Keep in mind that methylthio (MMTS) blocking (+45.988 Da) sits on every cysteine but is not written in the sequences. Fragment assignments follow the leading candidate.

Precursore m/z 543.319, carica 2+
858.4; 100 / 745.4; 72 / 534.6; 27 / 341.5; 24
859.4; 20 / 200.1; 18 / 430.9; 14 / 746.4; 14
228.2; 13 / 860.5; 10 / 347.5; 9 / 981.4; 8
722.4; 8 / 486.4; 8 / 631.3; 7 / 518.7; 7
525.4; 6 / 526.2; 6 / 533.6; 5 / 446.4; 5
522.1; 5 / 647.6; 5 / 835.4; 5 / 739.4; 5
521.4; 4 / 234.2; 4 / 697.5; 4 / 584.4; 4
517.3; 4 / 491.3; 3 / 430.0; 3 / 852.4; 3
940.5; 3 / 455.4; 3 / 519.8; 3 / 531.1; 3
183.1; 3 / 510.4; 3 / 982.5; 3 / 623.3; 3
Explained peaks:
ion	m/z
y(2)	234.2
y(3)	347.5
y(4)	446.4
y(5)	517.3
y(6)	631.3
y(7)	745.4
y(8)	858.4
y(9)++	486.4
b(2)	228.2
b(3)	341.5
b(4)	455.4
b(7)	739.4
b(8)	852.4
b(6)-NH3	623.3
b(7)-NH3	722.4
b(8)-NH3	835.4
a(2)	200.1
p-H2O++	534.6
y(7) 13C	746.4
y(8) 13C	859.4
Peptide candidates:
1. NLINNAVLSK: confident
Modifications: none
Formula: C47H84N14O15
Monoisotopic mass: 1084.6241 Da
Intensity explained: 77%
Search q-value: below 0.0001
Protein's organism: Bemisia tabaci
Residues whose order the peaks leave open: S9-K10

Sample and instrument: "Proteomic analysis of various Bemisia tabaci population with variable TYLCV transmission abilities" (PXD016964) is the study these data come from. The sample was prepared from Bemisia tabaci. Conditions of this sample: material: whole adult insects; medium: cotton seedlings. The protease used was trypsin. The experiment used LTQ Orbitrap Velos as its mass spectrometer. The fragment scans are low resolution (about ±0.5 m/z).